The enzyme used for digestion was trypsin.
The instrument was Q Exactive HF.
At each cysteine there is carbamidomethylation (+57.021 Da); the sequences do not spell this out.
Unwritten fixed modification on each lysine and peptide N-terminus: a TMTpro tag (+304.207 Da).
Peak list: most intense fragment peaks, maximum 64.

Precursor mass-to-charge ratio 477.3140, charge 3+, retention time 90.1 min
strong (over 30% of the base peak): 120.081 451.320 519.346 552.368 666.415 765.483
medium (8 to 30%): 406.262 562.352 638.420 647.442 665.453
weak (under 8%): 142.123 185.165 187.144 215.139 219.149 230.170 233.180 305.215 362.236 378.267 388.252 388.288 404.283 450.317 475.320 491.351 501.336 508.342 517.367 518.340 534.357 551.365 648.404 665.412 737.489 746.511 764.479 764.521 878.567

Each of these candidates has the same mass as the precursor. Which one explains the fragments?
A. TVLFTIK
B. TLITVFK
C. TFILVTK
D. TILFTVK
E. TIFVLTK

E, that is, TIFVLTK.

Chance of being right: 99%
Peak assignments: 666.415 [b3] | 552.368 [y2] | 519.346 [b2] | 120.081 [immonium F] | 765.483 [b4] | 451.320 [y1] | 406.262 [b1] | 665.453 [y3] | 638.420 [a3] | 647.442 [y3-H2O] | 737.489 [a4] | 491.351 [a2] | 501.336 [b2-H2O] | 305.215 [cleaved tag] | 746.511 [y4-H2O] | 187.144 [internal LT-CO] | 878.567 [b5] | 215.139 [internal LT] | 534.357 [y2-H2O] | 764.521 [y4] | 378.267 [a1] | 648.404 [b3-H2O]